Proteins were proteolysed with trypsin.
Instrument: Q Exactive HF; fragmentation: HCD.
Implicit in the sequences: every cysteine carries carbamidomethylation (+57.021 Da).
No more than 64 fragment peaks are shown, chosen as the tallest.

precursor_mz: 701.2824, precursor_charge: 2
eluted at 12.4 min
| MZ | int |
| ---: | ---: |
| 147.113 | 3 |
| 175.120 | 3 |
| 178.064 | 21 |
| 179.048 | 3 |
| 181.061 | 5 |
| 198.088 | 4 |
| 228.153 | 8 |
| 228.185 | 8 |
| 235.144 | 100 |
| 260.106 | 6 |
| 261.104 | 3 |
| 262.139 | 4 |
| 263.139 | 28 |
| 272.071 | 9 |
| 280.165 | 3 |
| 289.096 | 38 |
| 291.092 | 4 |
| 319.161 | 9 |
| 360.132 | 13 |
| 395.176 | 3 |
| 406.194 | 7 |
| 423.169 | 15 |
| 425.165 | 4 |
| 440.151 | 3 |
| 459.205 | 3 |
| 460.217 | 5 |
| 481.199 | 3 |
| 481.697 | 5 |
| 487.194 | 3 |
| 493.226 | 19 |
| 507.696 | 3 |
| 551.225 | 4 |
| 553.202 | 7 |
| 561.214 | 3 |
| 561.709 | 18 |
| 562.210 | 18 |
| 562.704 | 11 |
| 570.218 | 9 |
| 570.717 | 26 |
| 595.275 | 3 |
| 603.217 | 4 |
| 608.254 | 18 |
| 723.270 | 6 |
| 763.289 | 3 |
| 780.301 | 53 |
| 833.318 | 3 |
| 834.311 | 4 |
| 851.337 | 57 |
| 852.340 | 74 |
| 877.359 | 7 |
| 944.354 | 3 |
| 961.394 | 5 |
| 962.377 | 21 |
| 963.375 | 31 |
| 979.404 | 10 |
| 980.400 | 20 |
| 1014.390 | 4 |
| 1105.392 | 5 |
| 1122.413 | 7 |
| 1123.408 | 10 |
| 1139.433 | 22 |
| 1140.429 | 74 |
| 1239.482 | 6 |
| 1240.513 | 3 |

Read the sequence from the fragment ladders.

Precursor m/z 701.2824 at 2+ works out to 1400.550 Da neutral mass.

Reading the y ions from the C-terminus, with water plus a proton (19.018) as the start:
y1 147.113: +128.095 = K
y2 262.139: +115.026 = D
y3 319.161: +57.022 = G
y4 406.194: +87.033 = S
y5 493.226: +87.032 = S
y6 608.254: +115.028 = D
y7 723.270: +115.016 = D
y8 780.301: +57.031 = G
y9 851.337: +71.036 = A
y10 979.404: +128.067 = Q
y11 1139.433: +160.029 = C(+57.02)
Gap between the last y ion and the whole peptide (MH+): 262.12 = a gap consistent with V + Y

Starting from a proton (1.007), the b series reads from the N-terminus:
b2 263.139: +262.132 = a gap consistent with V + Y
b3 423.169: +160.030 = C(+57.02)
b4 551.225: +128.056 = Q
b? 1140.429: +589.204 = a gap, not read here
From the end of the b ladder to the whole peptide (MH+, less water): 243.12 = a gap consistent with D + K, or G + W, or R + S

Combined: <262.132>CQAGDDSSGDK. These steps give only the mass of each gap.

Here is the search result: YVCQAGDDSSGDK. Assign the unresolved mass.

262.132 Da is YV, whose residues add up to 262.132.
Total: 1400.551 Da calculated, 1400.550 Da from the precursor.

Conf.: 99%
Ion assignments: y1 147.113; a2 235.144; int VC 260.106; y2 262.139; b2 263.139; int CQ 289.096; y3 319.161; int CQA 360.132; a3 395.176; y4 406.194; b3 423.169; int VCQA 459.205; y10-H2O++ 481.199; y5 493.226; b4 551.225; y11-H2O++ 561.214; y11-NH3++ 561.709; y11-NH3++ isotope 562.210; y11++ 570.218; y6 608.254; y7 723.270; y8 780.301; y9-H2O 833.318; y9-NH3 834.311; y9 851.337; y10-H2O 961.394; y10-NH3 962.377; y10 979.404; b11-H2O 1122.413; b11-NH3 1123.408; y11 1139.433; b11 1140.429